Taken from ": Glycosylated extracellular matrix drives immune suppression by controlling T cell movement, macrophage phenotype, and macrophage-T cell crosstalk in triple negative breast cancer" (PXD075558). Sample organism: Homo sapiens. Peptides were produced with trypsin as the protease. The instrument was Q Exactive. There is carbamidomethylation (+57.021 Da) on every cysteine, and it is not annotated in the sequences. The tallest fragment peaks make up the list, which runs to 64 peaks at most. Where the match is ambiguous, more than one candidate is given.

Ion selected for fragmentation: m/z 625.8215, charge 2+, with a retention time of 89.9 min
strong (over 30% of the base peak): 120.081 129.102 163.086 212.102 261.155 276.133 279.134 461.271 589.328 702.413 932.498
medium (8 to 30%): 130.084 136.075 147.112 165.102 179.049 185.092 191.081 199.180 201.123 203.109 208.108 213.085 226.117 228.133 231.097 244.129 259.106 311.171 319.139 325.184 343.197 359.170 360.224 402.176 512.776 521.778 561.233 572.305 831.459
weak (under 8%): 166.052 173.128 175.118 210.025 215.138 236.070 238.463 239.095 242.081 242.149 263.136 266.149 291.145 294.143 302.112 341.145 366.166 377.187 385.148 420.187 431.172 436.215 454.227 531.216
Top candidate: (carb)-FQTEIQTVNK (prob. 85%); else something unlisted (prob. 15%)
Modified residues: carbamylation on the N-terminus
Elemental formula: C54H87N15O19
Monoisotopic mass: 1249.6303 Da
Precursor mass error: -1.5 ppm
Explained intensity: 63%
Backbone bonds with an ion: 9 of 9
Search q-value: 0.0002
Source protein: Aspartate--tRNA ligase, cytoplasmic (DARS1, P14868)
Residues: 321-330
Species: Homo sapiens
Precursor neutral mass: 1249.628 Da
Fragment matches:
120.08  Imm-F
261.16  y2
702.41  y6
932.50  y8
461.27  y4
163.09  a1
129.10  y1-H2O
589.33  y5
319.14  b2
831.46  y7
191.08  b1
231.10  internal TE
572.31  y5-NH3
201.12  internal TV
244.13  y2-NH3
402.18  b3-H2O
360.22  y3
343.20  y3-NH3
147.11  y1
130.08  y1-NH3
213.09  internal TE-H2O
521.78  y9-H2O++
531.22  b4-H2O
242.15  internal IQ
173.13  internal TV-CO
302.11  b2-NH3
291.15  a2
420.19  b3